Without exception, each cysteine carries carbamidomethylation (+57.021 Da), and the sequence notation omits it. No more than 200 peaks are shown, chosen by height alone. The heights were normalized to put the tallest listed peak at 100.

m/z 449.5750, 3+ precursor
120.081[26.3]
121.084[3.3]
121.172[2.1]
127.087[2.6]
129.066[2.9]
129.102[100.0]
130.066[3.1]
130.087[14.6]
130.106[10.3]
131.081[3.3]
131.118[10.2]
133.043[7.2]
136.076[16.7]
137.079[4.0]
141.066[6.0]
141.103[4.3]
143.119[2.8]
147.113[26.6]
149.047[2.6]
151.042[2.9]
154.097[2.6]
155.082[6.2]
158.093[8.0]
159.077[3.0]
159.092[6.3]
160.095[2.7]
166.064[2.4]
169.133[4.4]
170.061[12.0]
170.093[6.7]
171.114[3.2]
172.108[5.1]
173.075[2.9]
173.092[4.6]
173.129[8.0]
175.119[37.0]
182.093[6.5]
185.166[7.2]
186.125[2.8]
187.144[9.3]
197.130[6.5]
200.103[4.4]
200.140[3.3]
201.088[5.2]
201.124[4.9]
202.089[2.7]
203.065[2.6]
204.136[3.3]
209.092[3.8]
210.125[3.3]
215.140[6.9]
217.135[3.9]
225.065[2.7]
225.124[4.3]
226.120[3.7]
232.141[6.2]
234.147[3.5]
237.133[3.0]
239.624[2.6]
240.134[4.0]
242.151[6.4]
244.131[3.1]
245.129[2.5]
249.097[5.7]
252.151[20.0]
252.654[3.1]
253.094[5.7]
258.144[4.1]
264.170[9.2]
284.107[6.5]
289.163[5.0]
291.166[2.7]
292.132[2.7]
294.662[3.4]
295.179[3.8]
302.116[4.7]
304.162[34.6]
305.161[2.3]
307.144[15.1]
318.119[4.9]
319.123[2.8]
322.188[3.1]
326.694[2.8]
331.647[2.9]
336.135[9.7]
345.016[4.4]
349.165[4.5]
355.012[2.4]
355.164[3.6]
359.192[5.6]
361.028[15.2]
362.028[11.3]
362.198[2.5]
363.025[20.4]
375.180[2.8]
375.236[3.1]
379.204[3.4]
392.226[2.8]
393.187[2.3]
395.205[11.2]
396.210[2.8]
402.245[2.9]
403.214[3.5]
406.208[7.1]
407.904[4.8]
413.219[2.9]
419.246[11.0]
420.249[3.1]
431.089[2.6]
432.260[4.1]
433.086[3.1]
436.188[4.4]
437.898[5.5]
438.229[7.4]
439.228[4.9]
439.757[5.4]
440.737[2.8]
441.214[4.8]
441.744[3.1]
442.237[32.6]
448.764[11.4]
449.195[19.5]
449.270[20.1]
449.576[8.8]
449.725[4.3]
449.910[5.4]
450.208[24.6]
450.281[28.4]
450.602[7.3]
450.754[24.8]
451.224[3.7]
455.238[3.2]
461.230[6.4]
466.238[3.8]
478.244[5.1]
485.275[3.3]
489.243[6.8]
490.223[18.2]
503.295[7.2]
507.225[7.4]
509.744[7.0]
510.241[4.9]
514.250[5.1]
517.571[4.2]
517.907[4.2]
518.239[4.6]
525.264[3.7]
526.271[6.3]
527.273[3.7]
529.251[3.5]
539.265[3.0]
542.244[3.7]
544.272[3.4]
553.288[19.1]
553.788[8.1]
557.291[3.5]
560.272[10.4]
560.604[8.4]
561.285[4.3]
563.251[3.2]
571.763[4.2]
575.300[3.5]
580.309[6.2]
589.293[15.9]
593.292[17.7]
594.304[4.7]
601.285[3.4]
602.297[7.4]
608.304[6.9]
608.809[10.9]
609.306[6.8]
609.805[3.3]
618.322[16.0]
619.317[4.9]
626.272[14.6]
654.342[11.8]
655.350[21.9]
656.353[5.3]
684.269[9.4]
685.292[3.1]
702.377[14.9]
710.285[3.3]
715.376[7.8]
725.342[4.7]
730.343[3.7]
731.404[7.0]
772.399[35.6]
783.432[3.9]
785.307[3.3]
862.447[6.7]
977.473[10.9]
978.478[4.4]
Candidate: LQKDMLDAKER
Certainty: 99%
Modified residues: none; Molecular formula: C56H99N17O19S; Theoretical neutral mass: 1345.7024 Da; Intensity explained: 16%; Backbone bonds with an ion: 9 of 10; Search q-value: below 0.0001; Protein: Apolipoprotein Eb (A0A8C4DAF8); Protein positions: 109-119; Observed mass: 1345.703 Da
Peaks accounted for: 158.093 y1-NH3, 175.119 y1, 225.124 b2-NH3, 242.151 b2, 252.151 y4++, 252.654 y4++ isotope, 304.162 y2, 432.260 y3, 449.576 prec+++, 449.910 prec+++ isotope, 485.275 b4, 489.243 y8++, 503.295 y4, 553.288 y9++, 553.788 y9++ isotope, 608.809 y10-NH3++, 609.306 y10-NH3++ isotope, 609.805 y10-NH3++ 2nd isotope, 618.322 y5, 731.404 y6, 862.447 y7, 977.473 y8, 978.478 y8 isotope

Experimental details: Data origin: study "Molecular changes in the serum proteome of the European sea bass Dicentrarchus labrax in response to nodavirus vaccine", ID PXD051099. Derived from Dicentrarchus labrax. The study characterises the serum proteome of European sea bass by shotgun proteomics and compares serum from fish vaccinated against red-spotted grouper nervous necrosis nodavirus (RGNNV) with serum from unvaccinated fish. Sample details: material: blood serum. Enzymatic digestion was performed using trypsin. Data were collected on Orbitrap Exploris 480.